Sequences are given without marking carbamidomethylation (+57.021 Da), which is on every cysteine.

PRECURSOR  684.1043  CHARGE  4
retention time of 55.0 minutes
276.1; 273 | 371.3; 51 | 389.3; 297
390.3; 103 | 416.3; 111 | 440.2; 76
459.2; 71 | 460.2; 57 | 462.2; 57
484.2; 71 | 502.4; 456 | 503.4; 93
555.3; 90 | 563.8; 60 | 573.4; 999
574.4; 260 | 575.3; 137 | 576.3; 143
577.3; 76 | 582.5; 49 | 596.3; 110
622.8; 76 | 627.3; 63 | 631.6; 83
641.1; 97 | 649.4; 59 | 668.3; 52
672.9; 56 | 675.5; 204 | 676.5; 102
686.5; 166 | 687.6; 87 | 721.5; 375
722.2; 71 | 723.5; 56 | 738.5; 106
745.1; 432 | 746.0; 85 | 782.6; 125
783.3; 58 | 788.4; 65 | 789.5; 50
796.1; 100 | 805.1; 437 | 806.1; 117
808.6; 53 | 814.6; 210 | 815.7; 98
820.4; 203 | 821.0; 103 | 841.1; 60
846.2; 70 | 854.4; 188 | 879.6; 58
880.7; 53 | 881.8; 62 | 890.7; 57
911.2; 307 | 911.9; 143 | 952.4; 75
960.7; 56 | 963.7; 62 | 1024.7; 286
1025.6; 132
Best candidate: HIIEEYATHPGDTGSPDVQIALLTR
How sure: 0.90
Mods: none
Molecular formula: C120H189N33O40
Monoisotopic mass: 2732.3770 Da
Intensity explained: 57%
From protein: Small ribosomal subunit protein uS15 (rpsO, U1GB08)
Protein positions: 8-32
Neutral mass: 2732.388 Da
Fragment ions: 276.1 y2+; 371.3 y3-H2O+; 389.3 y3+; 390.3 y3+ iso1; 502.4 y4+; 503.4 y4+ iso1; 573.4 y5+; 574.4 y5+ iso1; 596.3 b10++; 686.5 y6+; 687.6 y6+ iso1; 745.1 b21+++; 782.6 b22+++; 796.1 b15-H2O++; 805.1 b15++; 814.6 y7+; 815.7 y7+ iso1; 820.4 y16++ or b23+++; 911.2 b17++; 960.7 b18++; 1024.7 b19++

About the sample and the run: Sampled organism(s): Cutibacterium granulosum DSM 20700. Digestion of the proteins employed trypsin. Spectra were acquired by CID fragmentation; the instrument was Orbitrap Fusion Lumos. Fragment tolerance: 0.5 m/z.